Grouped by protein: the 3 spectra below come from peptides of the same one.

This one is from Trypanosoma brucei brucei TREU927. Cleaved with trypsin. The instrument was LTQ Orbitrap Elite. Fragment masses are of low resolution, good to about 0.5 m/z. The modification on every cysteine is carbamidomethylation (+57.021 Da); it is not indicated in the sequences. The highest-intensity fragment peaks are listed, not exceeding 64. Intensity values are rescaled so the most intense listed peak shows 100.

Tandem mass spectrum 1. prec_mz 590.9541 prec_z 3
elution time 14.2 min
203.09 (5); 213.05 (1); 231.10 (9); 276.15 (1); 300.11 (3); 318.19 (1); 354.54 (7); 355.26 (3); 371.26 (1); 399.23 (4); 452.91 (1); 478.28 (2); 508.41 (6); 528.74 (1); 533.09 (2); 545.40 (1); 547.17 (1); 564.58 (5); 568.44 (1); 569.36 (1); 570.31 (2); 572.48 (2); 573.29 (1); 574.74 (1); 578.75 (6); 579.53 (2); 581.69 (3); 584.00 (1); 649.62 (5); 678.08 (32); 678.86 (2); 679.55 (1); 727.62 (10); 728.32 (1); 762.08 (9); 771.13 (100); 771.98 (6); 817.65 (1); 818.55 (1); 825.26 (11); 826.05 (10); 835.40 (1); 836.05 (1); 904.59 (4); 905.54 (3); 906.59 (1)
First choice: TESVGIGATHEVEGEGAK
Posterior probability: 0.99
Annotated peaks:
203.09 (5) a2; 213.05 (1) ?; 231.10 (9) b2; 276.15 (1) ?; 300.11 (3) b3-H2O; 318.19 (1) ?; 354.54 (7) ?; 355.26 (3) ?; 371.26 (1) ?; 399.23 (4) b4-H2O; 452.91 (1) ?; 478.28 (2) y9++; 508.41 (6) ?; 528.74 (1) ?; 533.09 (2) ?; 545.40 (1) ?; 547.17 (1) ?; 564.58 (5) y11++; 568.44 (1) ?; 569.36 (1) ?; 570.31 (2) ?; 572.48 (2) ?; 573.29 (1) ?; 574.74 (1) ?; 578.75 (6) ?; 579.53 (2) ?; 581.69 (3) ?; 584.00 (1) ?; 649.62 (5) y13++; 678.08 (32) y14++; 678.86 (2) ?; 679.55 (1) ?; 727.62 (10) y15++; 728.32 (1) ?; 762.08 (9) y16-H2O++; 771.13 (100) y16++; 771.98 (6) ?; 817.65 (1) ?; 818.55 (1) ?; 825.26 (11) ?; 826.05 (10) ?; 835.40 (1) ?; 836.05 (1) ?; 904.59 (4) ?; 905.54 (3) ?; 906.59 (1) ?

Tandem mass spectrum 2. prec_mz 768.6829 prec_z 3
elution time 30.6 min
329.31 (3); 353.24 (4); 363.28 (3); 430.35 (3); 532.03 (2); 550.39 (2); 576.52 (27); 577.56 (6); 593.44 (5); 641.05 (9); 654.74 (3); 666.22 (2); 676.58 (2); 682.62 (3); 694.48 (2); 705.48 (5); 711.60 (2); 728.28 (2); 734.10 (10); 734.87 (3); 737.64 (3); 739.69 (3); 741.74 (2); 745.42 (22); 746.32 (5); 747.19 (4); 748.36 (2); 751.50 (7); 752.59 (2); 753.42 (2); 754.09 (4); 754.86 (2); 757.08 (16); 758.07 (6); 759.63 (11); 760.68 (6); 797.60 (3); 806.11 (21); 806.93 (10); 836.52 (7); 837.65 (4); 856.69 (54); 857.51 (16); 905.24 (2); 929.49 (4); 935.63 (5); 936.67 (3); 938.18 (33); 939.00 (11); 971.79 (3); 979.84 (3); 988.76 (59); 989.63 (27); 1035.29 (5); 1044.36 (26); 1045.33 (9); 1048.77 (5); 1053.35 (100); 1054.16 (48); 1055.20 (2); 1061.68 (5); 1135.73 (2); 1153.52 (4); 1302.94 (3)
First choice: AKETYTSGWEPFSDRGEMGR
Posterior probability: 0.99
Annotated peaks:
329.31 (3) b3; 353.24 (4) ?; 363.28 (3) y3; 430.35 (3) b4; 532.03 (2) ?; 550.39 (2) ?; 576.52 (27) y10++; 577.56 (6) ?; 593.44 (5) b5; 641.05 (9) y11++; 654.74 (3) ?; 666.22 (2) ?; 676.58 (2) ?; 682.62 (3) ?; 694.48 (2) b6; 705.48 (5) y6; 711.60 (2) ?; 728.28 (2) ?; 734.10 (10) y12++ or b13-H2O++; 734.87 (3) ?; 737.64 (3) ?; 739.69 (3) ?; 741.74 (2) ?; 745.42 (22) y19+++; 746.32 (5) ?; 747.19 (4) ?; 748.36 (2) ?; 751.50 (7) ?; 752.59 (2) ?; 753.42 (2) ?; 754.09 (4) ?; 754.86 (2) ?; 757.08 (16) ?; 758.07 (6) ?; 759.63 (11) ?; 760.68 (6) ?; 797.60 (3) ?; 806.11 (21) y14++; 806.93 (10) ?; 836.52 (7) ?; 837.65 (4) ?; 856.69 (54) y15++; 857.51 (16) ?; 905.24 (2) ?; 929.49 (4) ?; 935.63 (5) ?; 936.67 (3) ?; 938.18 (33) y16++; 939.00 (11) ?; 971.79 (3) ?; 979.84 (3) ?; 988.76 (59) y17++; 989.63 (27) ?; 1035.29 (5) ?; 1044.36 (26) y18-H2O++ or y18-NH3++; 1045.33 (9) ?; 1048.77 (5) ?; 1053.35 (100) y18++; 1054.16 (48) ?; 1055.20 (2) ?; 1061.68 (5) ?; 1135.73 (2) ?; 1153.52 (4) b10; 1302.94 (3) ?

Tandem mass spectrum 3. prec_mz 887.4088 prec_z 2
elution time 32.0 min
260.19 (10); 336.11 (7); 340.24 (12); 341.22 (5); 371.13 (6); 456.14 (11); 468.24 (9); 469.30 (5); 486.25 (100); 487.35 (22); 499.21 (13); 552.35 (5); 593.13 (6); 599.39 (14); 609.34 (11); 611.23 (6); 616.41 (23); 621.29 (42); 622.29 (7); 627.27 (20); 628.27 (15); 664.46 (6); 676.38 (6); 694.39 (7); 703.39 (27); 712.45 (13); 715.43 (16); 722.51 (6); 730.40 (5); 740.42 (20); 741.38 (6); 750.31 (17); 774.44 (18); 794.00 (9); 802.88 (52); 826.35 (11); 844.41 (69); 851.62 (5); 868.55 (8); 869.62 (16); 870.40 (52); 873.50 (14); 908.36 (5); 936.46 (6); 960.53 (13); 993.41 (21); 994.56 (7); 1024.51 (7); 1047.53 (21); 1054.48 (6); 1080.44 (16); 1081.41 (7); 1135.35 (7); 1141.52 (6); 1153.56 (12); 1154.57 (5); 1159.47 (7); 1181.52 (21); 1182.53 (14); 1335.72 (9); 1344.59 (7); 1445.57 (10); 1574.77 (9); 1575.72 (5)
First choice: AKETYTSGWEPFSDR
Posterior probability: 0.99
Annotated peaks:
260.19 (10) ?; 336.11 (7) ?; 340.24 (12) ?; 341.22 (5) ?; 371.13 (6) ?; 456.14 (11) ?; 468.24 (9) ?; 469.30 (5) ?; 486.25 (100) ?; 487.35 (22) ?; 499.21 (13) ?; 552.35 (5) ?; 593.13 (6) b5; 599.39 (14) ?; 609.34 (11) ?; 611.23 (6) ?; 616.41 (23) ?; 621.29 (42) y5; 622.29 (7) y5 iso1; 627.27 (20) ?; 628.27 (15) ?; 664.46 (6) ?; 676.38 (6) b6-H2O; 694.39 (7) b6; 703.39 (27) ?; 712.45 (13) ?; 715.43 (16) ?; 722.51 (6) ?; 730.40 (5) ?; 740.42 (20) ?; 741.38 (6) ?; 750.31 (17) y6; 774.44 (18) ?; 794.00 (9) ?; 802.88 (52) ?; 826.35 (11) ?; 844.41 (69) ?; 851.62 (5) ?; 868.55 (8) ?; 869.62 (16) ?; 870.40 (52) ?; 873.50 (14) ?; 908.36 (5) ?; 936.46 (6) y7; 960.53 (13) ?; 993.41 (21) y8; 994.56 (7) y8 iso1; 1024.51 (7) b9; 1047.53 (21) ?; 1054.48 (6) ?; 1080.44 (16) y9; 1081.41 (7) y9 iso1; 1135.35 (7) b10-H2O; 1141.52 (6) ?; 1153.56 (12) b10; 1154.57 (5) b10 iso1; 1159.47 (7) ?; 1181.52 (21) y10; 1182.53 (14) y10 iso1; 1335.72 (9) ?; 1344.59 (7) y11; 1445.57 (10) y12; 1574.77 (9) y13; 1575.72 (5) y13 iso1

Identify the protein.
Uncharacterized protein (25N14.160, Q586K1).

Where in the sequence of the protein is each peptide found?
AKETYTSGWEPFSDR (248-262), AKETYTSGWEPFSDRGEMGR (248-267), TESVGIGATHEVEGEGAK (992-1009).

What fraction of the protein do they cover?
38 of its 1039 residues (4%).